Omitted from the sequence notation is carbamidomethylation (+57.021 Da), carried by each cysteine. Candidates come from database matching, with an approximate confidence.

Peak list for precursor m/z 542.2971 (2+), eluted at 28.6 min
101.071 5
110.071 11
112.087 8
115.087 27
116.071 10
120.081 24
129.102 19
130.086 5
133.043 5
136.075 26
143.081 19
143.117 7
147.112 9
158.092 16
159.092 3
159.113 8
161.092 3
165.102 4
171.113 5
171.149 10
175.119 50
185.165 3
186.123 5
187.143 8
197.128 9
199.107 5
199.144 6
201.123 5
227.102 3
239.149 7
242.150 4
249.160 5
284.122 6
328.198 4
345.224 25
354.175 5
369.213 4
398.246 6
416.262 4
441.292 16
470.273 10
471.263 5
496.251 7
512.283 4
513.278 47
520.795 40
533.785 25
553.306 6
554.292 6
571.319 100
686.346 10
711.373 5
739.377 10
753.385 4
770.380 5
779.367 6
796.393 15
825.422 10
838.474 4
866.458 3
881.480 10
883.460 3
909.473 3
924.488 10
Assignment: (carb)-LRAEPEGLR (about even, 50%) / (carb)-LRAEEPGLR (less likely, 25%)
Two adjacent residues could be the other way round.
Neutral mass: 1082.580 Da
Assigned peaks for the first candidate: 175.119 y1 | 345.224 y3 | 571.319 y5 | 513.278 b4 | 739.377 b6 | 796.393 b7 | 909.473 b8 | 158.092 y1-NH3 | 328.198 y3-NH3 | 553.306 y5-H2O | 554.292 y5-NH3 | 753.385 y7-H2O | 496.251 b4-NH3 | 779.367 b7-NH3 | 129.102 a1 | 711.373 a6 | 881.480 a8 | 533.785 precursor-NH3^2+ | 143.117 int GL-CO | 171.113 int GL | 199.107 int EP-CO | 227.102 int EP | 284.122 int PEG | 112.087 immonium R-NH3

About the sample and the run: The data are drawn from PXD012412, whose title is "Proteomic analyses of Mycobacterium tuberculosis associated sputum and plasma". The study covers Mycobacterium tuberculosis and Homo sapiens. Experimental condition: extract: FASP tryptic digest. Proteolysis: trypsin. Instrument: Q Exactive, HCD.